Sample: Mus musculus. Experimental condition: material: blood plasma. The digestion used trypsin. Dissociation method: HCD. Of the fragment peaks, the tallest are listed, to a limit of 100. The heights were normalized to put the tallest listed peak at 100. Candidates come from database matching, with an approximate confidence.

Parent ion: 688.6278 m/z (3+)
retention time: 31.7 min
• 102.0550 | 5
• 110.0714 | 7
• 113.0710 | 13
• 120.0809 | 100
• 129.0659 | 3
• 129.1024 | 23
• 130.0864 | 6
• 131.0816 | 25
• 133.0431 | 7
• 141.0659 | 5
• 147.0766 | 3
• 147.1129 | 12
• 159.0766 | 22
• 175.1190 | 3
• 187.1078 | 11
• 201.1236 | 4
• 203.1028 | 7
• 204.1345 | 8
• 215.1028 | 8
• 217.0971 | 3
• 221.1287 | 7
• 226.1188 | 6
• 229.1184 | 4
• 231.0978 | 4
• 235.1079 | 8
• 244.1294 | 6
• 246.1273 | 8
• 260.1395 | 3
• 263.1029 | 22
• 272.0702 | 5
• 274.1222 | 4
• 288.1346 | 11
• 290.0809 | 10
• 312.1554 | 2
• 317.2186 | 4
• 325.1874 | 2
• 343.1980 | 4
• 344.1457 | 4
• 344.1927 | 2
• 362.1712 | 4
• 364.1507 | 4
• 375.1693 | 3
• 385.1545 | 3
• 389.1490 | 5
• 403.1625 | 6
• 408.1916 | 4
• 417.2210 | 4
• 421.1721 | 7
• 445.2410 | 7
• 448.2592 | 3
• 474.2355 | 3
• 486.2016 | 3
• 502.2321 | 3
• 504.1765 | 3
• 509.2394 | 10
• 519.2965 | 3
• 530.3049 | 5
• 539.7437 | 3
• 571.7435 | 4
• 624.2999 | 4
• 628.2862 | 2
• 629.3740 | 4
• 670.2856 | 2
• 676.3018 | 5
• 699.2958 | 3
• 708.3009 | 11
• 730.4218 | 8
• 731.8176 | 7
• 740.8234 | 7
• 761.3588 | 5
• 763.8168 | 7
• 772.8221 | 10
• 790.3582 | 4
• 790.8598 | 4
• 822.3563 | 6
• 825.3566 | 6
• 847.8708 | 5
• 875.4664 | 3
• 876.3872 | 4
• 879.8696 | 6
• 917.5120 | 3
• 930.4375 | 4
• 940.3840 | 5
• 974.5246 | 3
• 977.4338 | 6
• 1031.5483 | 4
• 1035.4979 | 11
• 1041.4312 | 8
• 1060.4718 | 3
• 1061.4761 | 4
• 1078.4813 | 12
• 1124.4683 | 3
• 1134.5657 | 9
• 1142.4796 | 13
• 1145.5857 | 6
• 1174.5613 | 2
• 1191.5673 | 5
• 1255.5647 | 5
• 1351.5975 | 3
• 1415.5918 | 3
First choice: GTFDVEC(+57.02)LTTDH(+15.99)YTGGM(+15.99)K
Conf.: 70%
Next best: something else (30%)
Annotated peaks:
147.1129: y1
408.1916: y4
509.2394: y5
825.3566: y7
940.3840: y8
1041.4312: y9
1142.4796: y10
571.7435: y10++
1255.5647: y11
628.2862: y11++
1415.5918: y12
708.3009: y12++
772.8221: y13++
822.3563: y14++
879.8696: y15++
159.0766: b2
421.1721: b4
129.1024: y1-H2O
130.0864: y1-NH3
344.1927: y4-CH4SO
445.2410: y5-CH4SO
761.3588: y7-CH4SO
876.3872: y8-CH4SO
977.4338: y9-CH4SO
1078.4813: y10-CH4SO
1124.4683: y10-H2O
539.7437: y10-CH4SO++
1191.5673: y11-CH4SO
1351.5975: y12-CH4SO
676.3018: y12-CH4SO++
699.2958: y12-H2O++
740.8234: y13-CH4SO++
763.8168: y13-H2O++
790.3582: y14-CH4SO++
847.8708: y15-CH4SO++
141.0659: b2-H2O
288.1346: b3-H2O
403.1625: b4-H2O
502.2321: b5-H2O
131.0816: a2
187.1078: internal-DV-CO
201.1236: internal-VE-CO
203.1028: internal-TT
215.1028: internal-DV
229.1184: internal-VE
235.1079: internal-FD-CO
246.1273: internal-C(+57.02)L-CO
263.1029: internal-FD
272.0702: internal-EC(+57.02)-H2O
274.1222: internal-C(+57.02)L
290.0809: internal-EC(+57.02)
344.1457: internal-DVE
362.1712: internal-FDV
364.1507: internal-TFD
375.1693: internal-C(+57.02)LT
389.1490: internal-VEC(+57.02)
504.1765: internal-DVEC(+57.02)
102.0550: imm E
110.0714: imm H
120.0809: imm F
133.0431: imm C(cam)
790.8598: y14-CH4SO++ M+1